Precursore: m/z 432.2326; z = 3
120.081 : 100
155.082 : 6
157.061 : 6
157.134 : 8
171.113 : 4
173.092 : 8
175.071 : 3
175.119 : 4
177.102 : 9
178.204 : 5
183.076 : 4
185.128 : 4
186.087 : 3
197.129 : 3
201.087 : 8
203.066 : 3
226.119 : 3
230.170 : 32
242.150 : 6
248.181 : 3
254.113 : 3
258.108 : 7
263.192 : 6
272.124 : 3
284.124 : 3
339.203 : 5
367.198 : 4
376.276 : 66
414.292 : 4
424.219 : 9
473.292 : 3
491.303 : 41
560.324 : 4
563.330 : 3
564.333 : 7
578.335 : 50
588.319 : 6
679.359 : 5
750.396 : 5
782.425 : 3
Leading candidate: EAALGAGFSDK[+229.1629] [0.99]
Cleavages seen: 6 of 10
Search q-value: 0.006
Observed mass: 1293.676 Da
Residues whose order the peaks leave open: E1-A2, L4-A6, G7-F8
Annotated peaks:
- 120.081: immonium F
- 157.134: internal AL-CO
- 171.113: internal LG
- 173.092: a2
- 175.071: internal SD-CO
- 183.076: b2-H2O
- 185.128: internal AL
- 186.087: internal GAG
- 201.087: b2
- 203.066: internal SD
- 230.170: whole tag
- 242.150: internal ALG
- 254.113: b3-H2O
- 272.124: b3
- 367.198: b4-H2O
- 376.276: y1
- 424.219: b5-H2O
- 473.292: y2-H2O
- 491.303: y2
- 560.324: y3-H2O
- 578.335: y3
- 782.425: y5

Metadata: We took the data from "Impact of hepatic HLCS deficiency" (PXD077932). The sample under study is from Mus musculus. Conditions of this sample: run type: fraction series; material: liver; genotype: Hlcs floxed; time: 24 h fasted; tmt mix: eGFP-injected control and iCre-injected Hlcs liver knockout; fraction: 24. The sample was digested using trypsin. Spectra were acquired by HCD fragmentation; the instrument was Orbitrap Fusion Lumos.